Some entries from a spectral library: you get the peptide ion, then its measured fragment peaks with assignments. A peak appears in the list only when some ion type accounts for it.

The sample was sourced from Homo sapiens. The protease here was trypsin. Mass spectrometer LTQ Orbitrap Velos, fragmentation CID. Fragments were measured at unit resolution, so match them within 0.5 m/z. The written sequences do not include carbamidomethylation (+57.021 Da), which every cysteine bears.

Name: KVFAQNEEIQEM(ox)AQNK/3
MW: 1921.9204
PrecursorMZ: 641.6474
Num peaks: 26
432.8 288 y7++
460.2 445 y4
473.8 253 b8++
489.4 333 y8++
530.4 619 b9++
574.3 209 b5
594.3 359 b10++
607.2 658 y5
608.1 275 y5 M+1
658.7 207 b11++
719.3 200 y6-NH3
732.5 668 b12++
736.3 940 y6
737.4 251 y6 M+1
768.0 433 b13++
775.1 436 y13++
817.4 196 b7
832.1 999 b14++
847.4 260 y7-NH3
864.4 872 y7
865.4 228 y7 M+1
889.2 736 b15++
946.4 724 b8
947.4 272 b8 M+1
1059.5 329 b9
1060.5 188 b9 M+1
Probability correct: 0.99